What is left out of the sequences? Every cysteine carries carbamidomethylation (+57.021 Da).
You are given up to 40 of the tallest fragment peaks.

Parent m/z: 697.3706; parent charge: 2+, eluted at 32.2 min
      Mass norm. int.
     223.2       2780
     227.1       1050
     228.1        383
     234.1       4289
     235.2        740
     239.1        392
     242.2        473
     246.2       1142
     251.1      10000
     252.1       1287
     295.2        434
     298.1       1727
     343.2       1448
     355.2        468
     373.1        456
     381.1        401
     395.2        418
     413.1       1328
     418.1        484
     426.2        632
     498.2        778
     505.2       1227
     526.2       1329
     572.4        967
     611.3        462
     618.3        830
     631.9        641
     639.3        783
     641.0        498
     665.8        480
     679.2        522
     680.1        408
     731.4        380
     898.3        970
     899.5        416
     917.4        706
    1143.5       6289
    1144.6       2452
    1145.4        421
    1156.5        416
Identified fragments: a2 (223.2); b2-NH3 (234.1); y2 (246.2); b2 (251.1); y3-H2O (343.2); y4 (418.1); y5 (505.2); y11++ (572.4); y6 (618.3); y12-H2O++ (631.9); y12++ (641.0); y7 (731.4); y9 (917.4); y11 (1143.5); y11 M+1 (1144.6)
Ranked matches:
* LHPEADLISGDVK [99%]
PTMs: none | Calculated monoisotopic mass: 1392.7249 Da | Intensity explained: 67% | Cleavages seen: 8 of 12 | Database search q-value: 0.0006 | Species: Bacillus subtilis

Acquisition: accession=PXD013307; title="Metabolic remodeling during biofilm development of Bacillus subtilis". Organism of origin: Bacillus subtilis subsp. subtilis NCIB 3610 = ATCC 6051 = DSM 10. The sample: strain: NCIB 3610; material: pellicle biofilm cells; time: 28 h. Digestion protease: trypsin. Fragmented using HCD. The fragment scans are low resolution (about ±0.5 m/z).